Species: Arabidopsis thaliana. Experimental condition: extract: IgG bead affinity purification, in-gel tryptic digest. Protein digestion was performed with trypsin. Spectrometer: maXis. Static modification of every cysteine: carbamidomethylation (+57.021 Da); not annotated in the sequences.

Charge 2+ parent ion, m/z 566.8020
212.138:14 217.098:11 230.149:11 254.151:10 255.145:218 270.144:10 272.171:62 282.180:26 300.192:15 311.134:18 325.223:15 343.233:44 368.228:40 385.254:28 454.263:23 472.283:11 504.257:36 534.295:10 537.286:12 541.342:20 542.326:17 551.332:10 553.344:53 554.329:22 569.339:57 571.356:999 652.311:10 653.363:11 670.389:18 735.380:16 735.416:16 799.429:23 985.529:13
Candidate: FSVEQAQPVK
Probability correct: 0.90
Monoisotopic mass: 1131.5924 Da
Mass error: -2.6 ppm
Matched intensity: 9%
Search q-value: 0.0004
Precursor neutral mass: 1131.589 Da
What each peak is: 343.233 (y3+ +PVK), 542.326 (y5+ +AQ), 670.389 (y6+ +Q), 799.429 (y7+ +E), 985.529 (y9+ +SV), 325.223 (y3-H2O+), 454.263 (y4-NH3+), 653.363 (y6-NH3+), 217.098 (b2-H2O+)